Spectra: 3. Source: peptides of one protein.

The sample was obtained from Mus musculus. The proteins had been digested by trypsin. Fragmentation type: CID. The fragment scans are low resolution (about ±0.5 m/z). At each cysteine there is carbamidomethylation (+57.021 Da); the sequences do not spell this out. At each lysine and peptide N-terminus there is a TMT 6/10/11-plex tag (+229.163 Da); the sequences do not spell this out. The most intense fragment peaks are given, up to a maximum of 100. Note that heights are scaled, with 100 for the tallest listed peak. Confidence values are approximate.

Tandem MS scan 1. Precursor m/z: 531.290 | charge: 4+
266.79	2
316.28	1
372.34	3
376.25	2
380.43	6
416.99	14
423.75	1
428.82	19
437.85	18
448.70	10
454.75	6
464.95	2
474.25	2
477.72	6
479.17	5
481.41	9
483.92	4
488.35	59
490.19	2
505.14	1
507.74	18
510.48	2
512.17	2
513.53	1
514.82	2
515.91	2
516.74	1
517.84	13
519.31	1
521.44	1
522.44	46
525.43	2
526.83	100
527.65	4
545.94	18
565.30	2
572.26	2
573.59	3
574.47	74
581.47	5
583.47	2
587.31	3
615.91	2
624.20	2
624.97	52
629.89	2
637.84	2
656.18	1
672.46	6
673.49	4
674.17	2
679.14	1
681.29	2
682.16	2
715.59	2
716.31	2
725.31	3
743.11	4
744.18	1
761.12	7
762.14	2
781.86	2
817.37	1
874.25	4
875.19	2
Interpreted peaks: {"416.99": "y9^3", "437.85": "y5^2 or b6^2", "481.41": "y6^2", "488.35": "b7^2", "507.74": "b8-H2O^2", "526.83": "p-H2O^4", "545.94": "y7^2", "574.47": "y8^2", "587.31": "b3", "624.97": "y9^2 or b10^2", "743.11": "b5-H2O", "744.18": "b5-H2O iso1", "761.12": "b5", "762.14": "b5 iso1"}
Sequences that fit: {"IDESSLTGESDQVRK": "99%"}

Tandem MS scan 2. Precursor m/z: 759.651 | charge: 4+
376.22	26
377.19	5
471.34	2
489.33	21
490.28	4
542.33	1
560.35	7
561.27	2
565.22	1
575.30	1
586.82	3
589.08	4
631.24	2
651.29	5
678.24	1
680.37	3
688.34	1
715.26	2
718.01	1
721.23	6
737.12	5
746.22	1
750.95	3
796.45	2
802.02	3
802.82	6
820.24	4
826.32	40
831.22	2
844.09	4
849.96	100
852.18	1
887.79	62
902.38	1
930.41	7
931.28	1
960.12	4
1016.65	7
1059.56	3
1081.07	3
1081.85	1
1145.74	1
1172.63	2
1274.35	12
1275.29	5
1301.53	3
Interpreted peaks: {"376.22": "y1", "377.19": "y1 iso1", "471.34": "y2-H2O", "489.33": "y2", "490.28": "y2 iso1", "560.35": "y3", "561.27": "y3 iso1", "680.37": "b10^2", "737.12": "b11^2", "960.12": "b15^2", "1016.65": "b16^2", "1081.07": "b17^2", "1172.63": "y19-H2O^2", "1274.35": "b21^2"}
Sequences that fit: {"IEDSQPHIPLIDDTDLEEDAALK": "99%"}

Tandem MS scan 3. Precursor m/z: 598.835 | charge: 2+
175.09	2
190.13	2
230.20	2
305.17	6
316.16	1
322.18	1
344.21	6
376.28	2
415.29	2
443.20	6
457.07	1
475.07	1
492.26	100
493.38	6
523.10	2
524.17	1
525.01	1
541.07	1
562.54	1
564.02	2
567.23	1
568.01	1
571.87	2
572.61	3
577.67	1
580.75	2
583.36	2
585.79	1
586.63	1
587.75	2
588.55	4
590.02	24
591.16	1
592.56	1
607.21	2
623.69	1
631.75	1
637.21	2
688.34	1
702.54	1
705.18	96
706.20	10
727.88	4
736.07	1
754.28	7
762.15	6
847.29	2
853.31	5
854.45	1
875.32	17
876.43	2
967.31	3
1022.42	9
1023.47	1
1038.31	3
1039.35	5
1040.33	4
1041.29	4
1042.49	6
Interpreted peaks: {"305.17": "y2-NH3", "344.21": "b1", "415.29": "a2", "443.20": "b2", "492.26": "y4", "493.38": "y4 iso1", "705.18": "b4", "706.20": "b4 iso1", "754.28": "y6", "762.15": "b5", "853.31": "y7", "854.45": "y7 iso1", "875.32": "b6", "876.43": "b6 iso1", "1022.42": "b7", "1023.47": "b7 iso1"}
Sequences that fit: {"NVFDGIFR": "99%"}

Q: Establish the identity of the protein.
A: Plasma membrane calcium-transporting ATPase 2 (Atp2b2, Q9R0K7).

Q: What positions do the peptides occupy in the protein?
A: IDESSLTGESDQVRK (236-250), NVFDGIFR (976-983), IEDSQPHIPLIDDTDLEEDAALK (1130-1152).

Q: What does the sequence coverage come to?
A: Of the 1198 residues in the protein, the peptides cover 46, or 4%.